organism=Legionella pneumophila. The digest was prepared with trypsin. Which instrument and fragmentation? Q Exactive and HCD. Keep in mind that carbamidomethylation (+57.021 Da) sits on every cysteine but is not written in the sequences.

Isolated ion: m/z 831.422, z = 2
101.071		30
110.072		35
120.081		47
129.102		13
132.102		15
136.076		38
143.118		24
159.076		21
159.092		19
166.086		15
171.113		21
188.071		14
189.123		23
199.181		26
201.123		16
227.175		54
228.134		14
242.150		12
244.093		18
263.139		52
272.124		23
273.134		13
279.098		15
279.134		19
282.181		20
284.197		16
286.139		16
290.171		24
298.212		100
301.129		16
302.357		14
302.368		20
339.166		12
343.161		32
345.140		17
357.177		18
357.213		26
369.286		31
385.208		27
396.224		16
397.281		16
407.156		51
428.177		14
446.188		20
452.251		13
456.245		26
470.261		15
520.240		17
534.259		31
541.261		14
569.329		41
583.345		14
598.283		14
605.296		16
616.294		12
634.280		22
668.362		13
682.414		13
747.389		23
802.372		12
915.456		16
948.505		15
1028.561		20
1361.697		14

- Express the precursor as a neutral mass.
  1660.829 Da, found by subtracting 1.00728 from the m/z and multiplying the difference by 2.

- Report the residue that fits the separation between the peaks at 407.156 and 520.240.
  Gap of 113.084 observed, consistent with residue mass 113.084 for leucine or isoleucine (L/I).

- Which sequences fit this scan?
  YDQLNPALLGTDATGL (99%)

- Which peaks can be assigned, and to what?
  imm(Q) at 101.071; y1 at 132.102; imm(Y) at 136.076; y2-H2O at 171.113; y2 at 189.123; b2 at 279.098; int PAL at 282.181; int LLG at 284.197; y3 at 290.171; int ALL at 298.212; int GTDA at 345.140; int DQL at 357.177; int LNPA at 396.224; b3 at 407.156; b4 at 520.240; y7-H2O at 616.294; b5 at 634.280; y8 at 747.389; b7 at 802.372; b8 at 915.456